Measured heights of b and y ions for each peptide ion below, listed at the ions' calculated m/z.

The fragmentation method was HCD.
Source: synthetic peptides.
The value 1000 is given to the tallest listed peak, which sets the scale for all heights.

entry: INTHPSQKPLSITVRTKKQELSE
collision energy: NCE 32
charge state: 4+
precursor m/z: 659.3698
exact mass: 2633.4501
mz I assignment
148.060 390 y1
228.134 250 b2
235.092 260 y2
329.182 70 b3
453.743 30 b8++
466.241 280 b4
502.270 60 b9++
558.812 50 b10++
577.000 370 y15+++
602.328 30 b11++
650.326 120 b6
659.870 650 y11++
691.395 120 y18+++
716.412 90 y12++
723.746 640 y19+++
733.373 70 y6
759.928 450 y13++
763.101 120 b20+++
769.432 200 y20+++
778.384 180 b7
800.796 70 b21+++
803.115 230 y21+++
816.470 260 y14++
841.129 520 y22+++
864.996 1000 y15++
906.479 160 b8
929.044 90 y16++
1036.589 50 y18++
1085.115 240 y19++

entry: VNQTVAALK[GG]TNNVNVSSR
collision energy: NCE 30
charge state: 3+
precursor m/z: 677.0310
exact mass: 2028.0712
mz I assignment
175.119 60 y1
214.119 380 b2
262.151 90 y2
342.177 170 b3
349.183 530 y3
443.225 160 b4
448.251 170 y4
542.293 40 b5
562.294 940 y5
613.330 40 b6
616.821 400 y10++
661.363 350 y6
673.363 300 y11++
708.881 280 y12++
744.400 380 y13++
775.406 350 y7
793.934 190 y14++
797.452 50 b8
844.458 180 y15++
889.449 420 y8
908.487 140 y16++
990.496 1000 y9
1232.634 300 y10
1345.718 100 y11
1416.755 100 y12
1487.792 40 y13

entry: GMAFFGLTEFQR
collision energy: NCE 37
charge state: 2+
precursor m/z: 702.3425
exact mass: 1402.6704
mz I assignment
175.119 290 y1
189.069 670 b2
260.106 510 b3
303.178 50 y2
407.175 40 b4
450.246 200 y3
579.289 100 y4
680.336 350 y5
793.420 150 y6
850.442 1000 y7
997.510 670 y8
1144.579 180 y9
1215.616 100 y10

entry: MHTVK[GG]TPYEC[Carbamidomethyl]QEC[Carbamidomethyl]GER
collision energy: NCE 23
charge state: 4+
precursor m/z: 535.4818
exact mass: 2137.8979
mz I assignment
175.119 50 y1
181.095 10 y3++
261.110 100 y4++
269.107 120 b2
304.162 40 y2
325.632 30 y5++
356.184 90 b5++
361.183 590 y3
370.154 30 b3
406.708 270 b6++
454.537 20 b10+++
455.234 40 b7++
469.223 50 b4
469.676 20 y7++
497.224 30 b11+++
521.214 1000 y4
536.766 410 b8++
540.238 100 b12+++
601.287 190 b9++
650.256 260 y5
664.256 230 y10++
681.302 190 b10++
711.361 50 b5
714.780 20 y11++
745.332 290 b11++
778.315 30 y6
809.853 150 b12++
812.408 70 b6
1072.524 20 b8

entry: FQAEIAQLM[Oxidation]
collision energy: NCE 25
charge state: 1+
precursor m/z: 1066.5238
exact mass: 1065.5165
mz I assignment
166.053 130 y1
276.134 260 b2
279.137 470 y2
347.171 190 b3
407.196 450 y3
476.214 570 b4
478.233 620 y4
589.298 600 b5
591.317 310 y5
660.335 640 b6
720.360 90 y6
788.394 1000 b7
791.397 150 y7
901.478 960 b8
919.455 20 y8

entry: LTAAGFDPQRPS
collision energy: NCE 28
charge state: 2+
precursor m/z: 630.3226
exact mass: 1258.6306
mz I assignment
106.050 70 y1
203.103 260 y2
215.139 290 b2
286.176 140 b3
350.175 20 y6++
357.213 150 b4
359.204 70 y3
414.235 40 b5
423.709 10 y7++
452.220 30 y8++
487.262 20 y4
487.738 50 y9++
523.257 80 y10++
529.275 50 b10++
561.303 30 b6
573.781 30 y11++
584.315 1000 y5
676.330 70 b7
699.342 340 y6
846.410 180 y7
903.432 600 y8
974.469 300 y9
1045.506 340 y10
1057.542 110 b10
1146.554 50 y11

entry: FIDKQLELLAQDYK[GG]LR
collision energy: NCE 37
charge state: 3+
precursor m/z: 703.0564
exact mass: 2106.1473
mz I assignment
175.119 310 y1
261.160 150 b2
288.203 220 y2
347.206 20 y4++
376.187 60 b3
437.737 100 b7++
468.749 10 y6++
494.279 50 b8++
504.282 80 b4
530.341 250 y3
632.340 230 b5
693.404 920 y4
745.424 220 b6
808.431 940 y5
874.467 580 b7
936.490 830 y6
987.551 430 b8
1007.527 1000 y7
1100.635 30 b9
1120.611 250 y8
1233.695 70 y9
1362.738 40 y10
1475.822 30 y11

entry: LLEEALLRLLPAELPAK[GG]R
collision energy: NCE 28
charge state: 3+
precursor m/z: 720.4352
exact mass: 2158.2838
mz I assignment
175.119 60 y1
227.175 270 b2
293.177 200 y4++
349.719 60 y5++
356.218 70 b3
469.787 470 b8++
485.261 30 b4
488.294 30 y3
498.285 610 y8++
526.329 190 b9++
554.827 40 y9++
556.298 30 b5
582.871 50 b10++
585.347 840 y4
669.382 40 b6
689.420 70 y11++
698.431 160 y5
731.437 80 b13++
745.962 150 y12++
802.504 180 y13++
827.473 160 y6
838.023 220 y14++
898.510 100 y7
902.544 300 y15++
938.567 150 b8
967.065 810 y16++
995.563 1000 y8
1023.607 120 y17++
1051.651 360 b9
1164.735 560 b10
1461.868 50 b13
1574.952 40 b14

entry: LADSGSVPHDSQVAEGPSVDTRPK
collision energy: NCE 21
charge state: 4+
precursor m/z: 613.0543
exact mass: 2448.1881
mz I assignment
185.128 265 b2
300.155 59 b3
387.187 29 b4
450.251 29 y8++
478.762 44 y9++
607.303 74 y17+++
669.336 15 y19+++
688.343 118 y20+++
717.354 177 y21+++
755.696 1000 y22+++
779.375 265 y23+++
910.450 74 y17++

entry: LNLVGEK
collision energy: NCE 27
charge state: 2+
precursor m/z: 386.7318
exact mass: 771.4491
mz I assignment
147.113 190 y1
228.134 710 b2
273.168 20 y5++
276.155 60 y2
333.177 880 y3
341.218 110 b3
432.245 560 y4
545.329 980 y5
659.372 1000 y6

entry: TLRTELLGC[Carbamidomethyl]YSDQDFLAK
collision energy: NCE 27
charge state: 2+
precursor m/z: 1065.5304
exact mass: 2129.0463
mz I assignment
147.113 350 y1
218.150 930 y2
331.234 370 y3
371.240 130 b3
478.302 1000 y4
593.329 160 y5
601.330 160 b5
714.414 390 b6
721.388 810 y6
826.883 310 b14++
827.499 480 b7
900.417 210 b15++
992.478 190 b17++
1044.551 580 b9
1294.646 150 b11
1303.562 140 y11
1409.673 470 b12
1652.758 130 b14